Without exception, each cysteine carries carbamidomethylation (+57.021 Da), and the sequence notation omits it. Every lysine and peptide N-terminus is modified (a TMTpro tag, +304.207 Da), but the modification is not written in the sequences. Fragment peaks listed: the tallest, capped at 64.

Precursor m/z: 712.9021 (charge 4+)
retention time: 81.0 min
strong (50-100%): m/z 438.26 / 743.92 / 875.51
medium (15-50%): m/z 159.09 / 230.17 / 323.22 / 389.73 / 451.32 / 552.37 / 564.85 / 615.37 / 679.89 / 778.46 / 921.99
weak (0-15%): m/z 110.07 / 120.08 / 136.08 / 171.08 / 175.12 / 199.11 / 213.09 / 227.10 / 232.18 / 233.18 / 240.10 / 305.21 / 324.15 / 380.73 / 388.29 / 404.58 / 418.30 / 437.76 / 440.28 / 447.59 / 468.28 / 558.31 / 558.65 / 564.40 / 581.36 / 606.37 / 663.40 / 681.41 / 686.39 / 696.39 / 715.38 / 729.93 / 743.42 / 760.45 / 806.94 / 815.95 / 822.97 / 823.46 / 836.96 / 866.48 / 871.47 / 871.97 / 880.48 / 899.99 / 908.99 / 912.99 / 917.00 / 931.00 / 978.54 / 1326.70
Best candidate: YLDKTEQWSTLPPETK (very high, 99%)
Mods: only the fixed ones
Chemical formula: C112[13C]21H209N23[15N]6O38
Monoisotopic mass: 2847.5840 Da
Error: -1.6 ppm
Measured neutral mass: 2847.579 Da
Order not fixed by the main ion series: none
Fragment matches: 136.08 -> Imm-Y; 159.09 -> Imm-W; 199.11 -> internal PE-CO; 227.10 -> internal PE; 305.21 -> intact tag; 324.15 -> internal PPE; 380.73 -> y4-H2O++; 389.73 -> y4++; 438.26 -> y5++; 440.28 -> a1+; 451.32 -> y1+; 468.28 -> b1+; 552.37 -> y2+; 564.85 -> b4++; 581.36 -> b2+; 606.37 -> b5-H2O++; 615.37 -> b5++; 663.40 -> y3-H2O+; 679.89 -> b6++; 681.41 -> y3+; 696.39 -> b3+; 743.92 -> b7++; 760.45 -> y4-H2O+; 778.46 -> y4+; 836.96 -> b8++; 871.47 -> b9-H2O++; 871.97 -> b9-H2O++ 13C; 875.51 -> y5+; 880.48 -> b9++; 921.99 -> b10-H2O++; 931.00 -> b10++; 978.54 -> b11-H2O++

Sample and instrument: Sample species: Homo sapiens. Protein digestion was performed with trypsin. Fragment spectra were generated by HCD and measured on Orbitrap Exploris 480.